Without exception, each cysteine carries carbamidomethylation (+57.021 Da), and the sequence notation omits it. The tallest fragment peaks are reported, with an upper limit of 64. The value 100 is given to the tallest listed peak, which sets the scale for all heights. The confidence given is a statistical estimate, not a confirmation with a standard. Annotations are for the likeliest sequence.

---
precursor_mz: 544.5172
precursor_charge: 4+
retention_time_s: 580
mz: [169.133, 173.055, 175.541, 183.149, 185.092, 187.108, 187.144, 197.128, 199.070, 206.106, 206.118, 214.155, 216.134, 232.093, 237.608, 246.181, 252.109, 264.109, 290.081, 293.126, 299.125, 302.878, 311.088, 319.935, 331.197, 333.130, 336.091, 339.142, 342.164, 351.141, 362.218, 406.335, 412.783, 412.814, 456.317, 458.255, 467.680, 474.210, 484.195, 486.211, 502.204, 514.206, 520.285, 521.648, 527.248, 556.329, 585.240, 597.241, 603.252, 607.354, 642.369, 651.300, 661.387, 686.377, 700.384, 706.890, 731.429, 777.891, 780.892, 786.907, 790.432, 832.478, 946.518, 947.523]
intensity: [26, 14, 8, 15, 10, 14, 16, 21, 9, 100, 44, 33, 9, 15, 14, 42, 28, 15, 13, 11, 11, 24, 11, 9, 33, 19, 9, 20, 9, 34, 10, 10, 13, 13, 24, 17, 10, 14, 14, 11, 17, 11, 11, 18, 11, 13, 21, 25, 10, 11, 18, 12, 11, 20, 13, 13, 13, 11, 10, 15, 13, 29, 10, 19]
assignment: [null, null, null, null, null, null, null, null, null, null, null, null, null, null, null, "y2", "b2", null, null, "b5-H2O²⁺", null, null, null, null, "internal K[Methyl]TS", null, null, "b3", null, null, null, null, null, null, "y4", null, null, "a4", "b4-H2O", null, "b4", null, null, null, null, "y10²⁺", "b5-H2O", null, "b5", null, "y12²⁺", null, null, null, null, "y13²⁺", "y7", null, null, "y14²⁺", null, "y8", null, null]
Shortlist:
1) HNSYTCEATHK[Methyl]TSTSPIVK	good
Chemical formula: C92H147N27O32S; Calculated mass: 2174.0426 Da; Share of listed intensity explained: 30%; Backbone bonds with an ion: 11 of 18; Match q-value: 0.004; Measured neutral mass: 2174.040 Da; Stretches of unproven order: H1-N2, A8-T9, H10-K11, S13-S15, P16-I17, V18-K19

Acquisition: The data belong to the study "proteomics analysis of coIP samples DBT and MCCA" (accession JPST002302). The biological source of the sample is Mus musculus. Sample details: treatment: IgG control pull-down. The proteins had been digested by trypsin. Recorded with HCD fragmentation (instrument: Q Exactive).